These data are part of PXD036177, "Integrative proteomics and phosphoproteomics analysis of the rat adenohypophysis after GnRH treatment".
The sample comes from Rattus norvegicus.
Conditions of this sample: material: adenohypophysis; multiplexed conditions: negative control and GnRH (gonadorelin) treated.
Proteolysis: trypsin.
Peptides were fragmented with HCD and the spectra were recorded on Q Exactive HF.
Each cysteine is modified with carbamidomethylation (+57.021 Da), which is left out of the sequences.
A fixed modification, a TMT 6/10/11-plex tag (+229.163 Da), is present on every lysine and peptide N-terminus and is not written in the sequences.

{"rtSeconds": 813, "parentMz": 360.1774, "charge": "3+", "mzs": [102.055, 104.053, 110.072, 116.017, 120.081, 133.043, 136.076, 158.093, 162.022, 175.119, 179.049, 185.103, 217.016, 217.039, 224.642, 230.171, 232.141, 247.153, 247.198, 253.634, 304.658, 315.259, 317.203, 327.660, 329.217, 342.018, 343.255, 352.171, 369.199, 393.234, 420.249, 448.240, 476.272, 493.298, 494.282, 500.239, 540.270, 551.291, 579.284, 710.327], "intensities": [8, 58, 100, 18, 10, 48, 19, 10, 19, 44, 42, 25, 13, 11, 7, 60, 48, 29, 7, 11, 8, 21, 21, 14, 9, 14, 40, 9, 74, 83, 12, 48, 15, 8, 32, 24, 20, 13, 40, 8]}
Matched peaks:
m/z 175.12: y1
m/z 369.20: y3
m/z 185.10: y3^2
m/z 500.24: y4
m/z 448.24: b2
m/z 579.28: b3
m/z 710.33: b4
m/z 158.09: y1-17
m/z 352.17: y3-17
m/z 420.25: a2
m/z 551.29: a3
m/z 104.05: imm(M)
m/z 110.07: imm(H)
m/z 230.17: cleaved tag
Hits:
- MSMMGHR, fairly high
Mods: only the fixed ones | Molecular formula: C40[13C]4H76N13[15N]O11S3 | Share of listed intensity explained: 48% | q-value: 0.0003 | Precursor neutral mass: 1077.510 Da | Order not fixed by the main ion series: M1-S2, G5-H6